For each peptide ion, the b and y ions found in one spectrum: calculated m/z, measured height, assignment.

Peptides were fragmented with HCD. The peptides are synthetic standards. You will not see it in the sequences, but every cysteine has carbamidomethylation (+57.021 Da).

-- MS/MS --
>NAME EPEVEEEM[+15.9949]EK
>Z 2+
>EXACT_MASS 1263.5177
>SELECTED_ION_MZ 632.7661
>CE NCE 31
Peak m/z | rel. int. (%) | Annotation
---: | ---: | ---:
147.113 | 6 | y1
227.103 | 5 | b2
276.155 | 8 | y2
423.191 | 18 | y3
455.197 | 4 | y7 2+
552.233 | 22 | y4
568.245 | 13 | y9 2+
681.276 | 48 | y5
810.319 | 100 | y6
909.387 | 31 | y7
1038.430 | 19 | y8

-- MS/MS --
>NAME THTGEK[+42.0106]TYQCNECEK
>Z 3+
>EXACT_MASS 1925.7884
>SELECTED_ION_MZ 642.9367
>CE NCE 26
Peak m/z | rel. int. (%) | Annotation
---: | ---: | ---:
147.113 | 16 | y1
239.114 | 15 | b2
348.669 | 27 | b6 2+
399.193 | 50 | b7 2+
420.155 | 16 | y6 2+
436.186 | 20 | y3
480.725 | 7 | b8 2+
484.184 | 16 | y7 2+
526.226 | 12 | b5
544.754 | 6 | b9 2+
565.229 | 15 | y4
565.716 | 16 | y8 2+
624.769 | 7 | b10 2+
679.272 | 35 | y5
696.331 | 44 | b6
746.312 | 4 | b12 2+
797.379 | 56 | b7
839.302 | 100 | y6
960.442 | 19 | b8
967.361 | 81 | y7
1088.501 | 18 | b9
1130.424 | 22 | y8
1231.472 | 5 | y9

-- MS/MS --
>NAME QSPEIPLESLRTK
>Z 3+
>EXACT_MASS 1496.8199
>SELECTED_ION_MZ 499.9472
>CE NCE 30
Peak m/z | rel. int. (%) | Annotation
---: | ---: | ---:
147.113 | 8 | y1
216.098 | 14 | b2
248.160 | 2 | y2
302.692 | 9 | y5 2+
367.214 | 4 | y6 2+
404.262 | 4 | y3
423.756 | 2 | y7 2+
442.193 | 2 | b4
472.282 | 100 | y8 2+
517.346 | 5 | y4
528.824 | 20 | y9 2+
555.277 | 7 | b5
593.346 | 8 | y10 2+
604.378 | 37 | y5
641.872 | 37 | y11 2+
652.330 | 2 | b6
676.364 | 1 | b12 2+
685.388 | 4 | y12 2+
733.420 | 49 | y6
846.504 | 15 | y7
943.557 | 55 | y8
1056.641 | 3 | y9

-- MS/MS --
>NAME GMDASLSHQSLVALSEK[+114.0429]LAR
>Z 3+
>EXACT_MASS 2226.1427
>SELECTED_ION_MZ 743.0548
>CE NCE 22
Peak m/z | rel. int. (%) | Annotation
---: | ---: | ---:
175.119 | 29 | y1
246.156 | 32 | y2
359.240 | 15 | y3
409.230 | 22 | y6 2+
465.772 | 18 | y7 2+
501.291 | 30 | y8 2+
550.825 | 16 | y9 2+
564.261 | 21 | b11 2+
601.378 | 25 | y4
613.795 | 44 | b12 2+
649.314 | 79 | b13 2+
705.856 | 38 | b14 2+
730.421 | 34 | y5
749.372 | 17 | b15 2+
783.442 | 9 | y13 2+
817.453 | 100 | y6
826.958 | 19 | y14 2+
883.500 | 12 | y15 2+
930.537 | 37 | y7
934.962 | 16 | b17 2+
991.504 | 49 | b18 2+
1001.574 | 53 | y8
1020.048 | 26 | y18 2+
1027.023 | 30 | b19 2+
1100.642 | 16 | y9
1127.515 | 23 | b11
1226.583 | 16 | b12
1297.620 | 20 | b13
1410.705 | 10 | b14

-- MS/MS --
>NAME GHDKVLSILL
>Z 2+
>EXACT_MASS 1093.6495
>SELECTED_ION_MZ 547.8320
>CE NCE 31
Peak m/z | rel. int. (%) | Annotation
---: | ---: | ---:
132.102 | 19 | y1
195.088 | 30 | b2
245.186 | 62 | y2
310.115 | 11 | b3
325.685 | 9 | b6 2+
369.201 | 9 | b7 2+
425.743 | 39 | b8 2+
438.210 | 10 | b4
482.285 | 11 | b9 2+
537.278 | 24 | b5
650.362 | 43 | b6
737.394 | 48 | b7
850.478 | 100 | b8
900.576 | 5 | y8
963.562 | 12 | b9

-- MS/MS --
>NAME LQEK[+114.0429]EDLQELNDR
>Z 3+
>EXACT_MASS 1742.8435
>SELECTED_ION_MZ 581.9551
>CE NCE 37
Peak m/z | rel. int. (%) | Annotation
---: | ---: | ---:
175.119 | 76 | y1
242.150 | 50 | b2
259.140 | 2 | y4 2+
290.146 | 18 | y2
371.193 | 13 | b3
404.189 | 64 | y3
429.204 | 3 | b6 2+
485.746 | 1 | b7 2+
517.273 | 92 | y4
613.330 | 3 | b4
646.315 | 100 | y5
687.336 | 1 | y10 2+
742.373 | 2 | b5
774.374 | 46 | y6
857.400 | 9 | b6
887.458 | 16 | y7
970.484 | 2 | b7
1002.485 | 18 | y8
1131.528 | 15 | y9

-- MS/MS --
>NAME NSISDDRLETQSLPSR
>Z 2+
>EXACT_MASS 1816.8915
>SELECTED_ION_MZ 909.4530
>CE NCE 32
Peak m/z | rel. int. (%) | Annotation
---: | ---: | ---:
175.119 | 12 | y1
202.082 | 9 | b2
315.166 | 6 | b3
359.204 | 22 | y3
472.288 | 6 | y4
559.320 | 6 | y5
593.831 | 59 | y10 2+
651.344 | 72 | y11 2+
687.378 | 6 | y6
708.857 | 3 | y12 2+
752.374 | 3 | y13 2+
788.426 | 16 | y7
901.437 | 100 | b8
917.469 | 9 | y8
1346.618 | 3 | b12
1459.702 | 12 | b13

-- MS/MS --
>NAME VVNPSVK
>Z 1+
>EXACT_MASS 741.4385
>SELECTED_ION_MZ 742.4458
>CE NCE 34
Peak m/z | rel. int. (%) | Annotation
---: | ---: | ---:
147.113 | 6 | y1
199.144 | 14 | b2
246.181 | 10 | y2
313.187 | 28 | b3
333.213 | 9 | y3
410.240 | 3 | b4
430.266 | 100 | y4
497.272 | 8 | b5
544.309 | 30 | y5
596.340 | 5 | b6
643.377 | 6 | y6

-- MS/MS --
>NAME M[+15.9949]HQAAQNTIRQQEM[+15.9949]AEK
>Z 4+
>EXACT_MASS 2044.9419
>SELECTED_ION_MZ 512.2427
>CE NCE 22
Peak m/z | rel. int. (%) | Annotation
---: | ---: | ---:
147.113 | 1 | y1
242.602 | 7 | b4 2+
278.121 | 22 | b5 2+
285.102 | 3 | b2
342.150 | 25 | b6 2+
399.172 | 8 | b7 2+
413.160 | 4 | b3
417.212 | 2 | y10 3+
449.695 | 15 | b8 2+
455.226 | 5 | y11 3+
484.197 | 27 | b4
494.228 | 3 | y4
497.912 | 10 | y12 3+
506.237 | 6 | b9 2+
518.248 | 10 | y8 2+
521.591 | 2 | y13 3+
555.234 | 29 | b5
574.790 | 41 | y9 2+
623.271 | 1 | y5
625.314 | 37 | y10 2+
682.335 | 100 | y11 2+
746.365 | 27 | y12 2+
797.336 | 2 | b7

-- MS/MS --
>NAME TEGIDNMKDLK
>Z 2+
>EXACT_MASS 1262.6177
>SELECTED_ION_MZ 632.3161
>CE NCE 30
Peak m/z | rel. int. (%) | Annotation
---: | ---: | ---:
147.113 | 29 | y1
231.098 | 58 | b2
260.197 | 71 | y2
288.119 | 53 | b3
375.224 | 13 | y3
401.203 | 7 | b4
432.218 | 4 | y7 2+
503.319 | 13 | y4
516.230 | 4 | b5
517.271 | 47 | y9 2+
581.792 | 16 | y10 2+
634.359 | 9 | y5
748.402 | 22 | y6
863.429 | 64 | y7
976.513 | 11 | y8
1004.435 | 38 | b9
1033.535 | 100 | y9
1117.519 | 9 | b10
1162.577 | 4 | y10

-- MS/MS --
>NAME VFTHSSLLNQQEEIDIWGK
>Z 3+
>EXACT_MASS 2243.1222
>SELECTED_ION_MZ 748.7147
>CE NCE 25
Peak m/z | rel. int. (%) | Annotation
---: | ---: | ---:
147.113 | 12 | y1
204.134 | 42 | y2
247.144 | 8 | b2
390.214 | 73 | y3
500.267 | 17 | b9 2+
503.298 | 21 | y4
559.280 | 10 | y9 2+
564.296 | 48 | b10 2+
618.325 | 48 | y5
623.309 | 15 | y10 2+
628.325 | 12 | b11 2+
659.315 | 8 | b6
680.331 | 12 | y11 2+
692.846 | 21 | b12 2+
731.409 | 44 | y6
772.399 | 52 | b7
860.451 | 77 | y7
871.423 | 10 | b15 2+
885.483 | 85 | b8
989.494 | 100 | y8
999.526 | 38 | b9
1117.552 | 50 | y9
1127.584 | 10 | b10
1245.611 | 15 | y10
1359.654 | 8 | y11

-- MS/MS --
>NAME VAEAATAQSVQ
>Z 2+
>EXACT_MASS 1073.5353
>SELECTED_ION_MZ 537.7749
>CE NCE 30
Peak m/z | rel. int. (%) | Annotation
---: | ---: | ---:
147.076 | 100 | y1
171.113 | 10 | b2
246.145 | 11 | y2
300.155 | 7 | b3
333.177 | 4 | y3
371.193 | 4 | b4
442.230 | 6 | b5
461.235 | 3 | y4
532.273 | 2 | y5
543.277 | 6 | b6
614.314 | 6 | b7
742.373 | 4 | b8
928.473 | 6 | b10

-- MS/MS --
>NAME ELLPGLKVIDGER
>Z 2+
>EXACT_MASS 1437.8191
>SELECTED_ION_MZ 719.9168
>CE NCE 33
Peak m/z | rel. int. (%) | Annotation
---: | ---: | ---:
175.119 | 7 | y1
243.134 | 49 | b2
356.218 | 3 | b3
361.183 | 33 | y3
408.732 | 2 | y7 2+
465.274 | 2 | y8 2+
476.210 | 4 | y4
493.785 | 4 | y9 2+
510.292 | 1 | b5
542.311 | 100 | y10 2+
589.294 | 13 | y5
598.854 | 15 | y11 2+
688.362 | 18 | y6
816.457 | 14 | y7
929.541 | 3 | y8
986.563 | 9 | y9
1078.651 | 2 | b10
1083.616 | 55 | y10
1196.700 | 3 | y11